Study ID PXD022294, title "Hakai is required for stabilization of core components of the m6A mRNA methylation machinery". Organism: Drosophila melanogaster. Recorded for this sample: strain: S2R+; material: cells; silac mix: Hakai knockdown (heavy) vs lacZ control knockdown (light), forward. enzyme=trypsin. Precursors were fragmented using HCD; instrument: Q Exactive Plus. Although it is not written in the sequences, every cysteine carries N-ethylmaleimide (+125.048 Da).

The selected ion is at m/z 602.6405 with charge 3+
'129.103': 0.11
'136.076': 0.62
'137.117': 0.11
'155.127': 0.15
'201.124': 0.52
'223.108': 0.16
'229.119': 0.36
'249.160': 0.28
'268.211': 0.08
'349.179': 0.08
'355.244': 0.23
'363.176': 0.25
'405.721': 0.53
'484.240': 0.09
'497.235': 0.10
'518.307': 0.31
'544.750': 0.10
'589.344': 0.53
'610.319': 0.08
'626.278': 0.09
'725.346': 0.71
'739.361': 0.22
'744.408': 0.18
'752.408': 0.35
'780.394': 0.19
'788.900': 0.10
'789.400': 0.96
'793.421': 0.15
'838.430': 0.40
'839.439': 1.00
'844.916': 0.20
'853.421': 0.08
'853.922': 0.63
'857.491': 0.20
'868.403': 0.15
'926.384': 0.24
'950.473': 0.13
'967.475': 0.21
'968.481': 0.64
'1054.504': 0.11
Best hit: VESR[+10.0083]NELESYAYSLK[+8.0142]
Conf.: 99%
Theoretical neutral mass: 1804.8962 Da
Mass error: +1.9 ppm
Matched intensity: 76%
Cleavages seen: 11 of 14
Precursor neutral mass: 1804.900 Da
Order not shown by the fragments: S3-E6
Interpreted peaks: 839.44 = y7; 789.40 = y13++; 725.35 = b6; 968.48 = y8; 853.92 = y14++; 136.08 = imm(Y); 589.34 = y5; 201.12 = a2; 838.43 = b7; 229.12 = b2; 752.41 = y6; 518.31 = y4; 363.18 = b6++; 355.24 = y3; 967.48 = b8; 844.92 = y14-H2O++; 780.39 = y13-H2O++; 155.13 = y1; 950.47 = y8-H2O; 1054.50 = b9; 137.12 = y1-H2O; 497.24 = int ESR[+10.0083]N; 484.24 = b8++; 268.21 = y2